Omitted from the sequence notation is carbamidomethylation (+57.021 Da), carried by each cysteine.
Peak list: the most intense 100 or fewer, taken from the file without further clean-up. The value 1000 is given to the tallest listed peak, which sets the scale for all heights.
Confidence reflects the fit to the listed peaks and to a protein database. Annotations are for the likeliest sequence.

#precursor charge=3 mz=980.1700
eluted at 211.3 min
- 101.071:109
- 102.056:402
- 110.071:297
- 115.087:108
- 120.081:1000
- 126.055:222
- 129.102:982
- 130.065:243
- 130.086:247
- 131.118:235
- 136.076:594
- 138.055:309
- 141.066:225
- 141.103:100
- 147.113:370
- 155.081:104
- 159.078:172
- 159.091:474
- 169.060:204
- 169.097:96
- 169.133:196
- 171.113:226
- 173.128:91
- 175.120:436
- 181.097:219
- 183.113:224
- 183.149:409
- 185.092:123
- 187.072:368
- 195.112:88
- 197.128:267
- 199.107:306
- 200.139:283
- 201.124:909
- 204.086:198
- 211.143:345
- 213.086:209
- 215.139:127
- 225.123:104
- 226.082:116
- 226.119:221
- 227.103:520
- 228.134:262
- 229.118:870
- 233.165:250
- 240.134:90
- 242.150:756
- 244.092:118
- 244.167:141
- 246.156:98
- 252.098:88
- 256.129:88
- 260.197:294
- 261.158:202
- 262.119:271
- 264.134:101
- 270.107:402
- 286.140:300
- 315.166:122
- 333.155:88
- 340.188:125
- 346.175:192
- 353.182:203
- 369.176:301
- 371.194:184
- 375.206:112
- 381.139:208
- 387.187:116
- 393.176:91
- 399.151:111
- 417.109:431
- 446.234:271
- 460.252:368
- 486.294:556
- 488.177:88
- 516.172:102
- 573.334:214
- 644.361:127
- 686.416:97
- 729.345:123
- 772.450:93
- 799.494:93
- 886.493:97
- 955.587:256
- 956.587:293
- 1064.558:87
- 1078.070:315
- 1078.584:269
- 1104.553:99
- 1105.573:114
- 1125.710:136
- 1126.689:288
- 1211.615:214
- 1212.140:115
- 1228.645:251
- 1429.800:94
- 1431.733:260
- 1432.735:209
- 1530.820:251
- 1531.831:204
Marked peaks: y1 (147.113), y2 (260.197), y4 (486.294), y6 (644.361), y7 (772.450), y8 (886.493), y14 (1530.820), y22 2+ (1212.140), b2 (229.118), b3 (286.140), b4 (387.187), y1-H2O (129.102), y1-NH3 (130.086), b4-H2O (369.176), a2 (201.124), internal SAP (256.129), internal PEL (340.188), internal PTTA (371.194), imm(E) (102.056), imm(F) (120.081), y14 iso1 (1531.831)
Ranking:
- VEGTEPTTAFN(+0.98)LFVGNLNFNKSAPELK - tentative, 45%
- VEGTEPTTAFNLFVGNLNFNKSAPELK via the M+1 peak - doubtful, 35%
The extra dalton could be deamidation or an isotope peak.

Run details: The sample material stems from Homo sapiens. Primary PBMCs stimulated and dexamethasone-treated; nuclear proteins extracted and fractionated into four fractions; shotgun LC-MS/MS on a Q Exactive. Experimental condition: material: peripheral blood mononuclear cells; treatment: inflammatory stimulation plus dexamethasone; extract: nuclear proteins; method: Q Exactive LC-MS/MS. Digestion protease: trypsin. The method of fragmentation was HCD.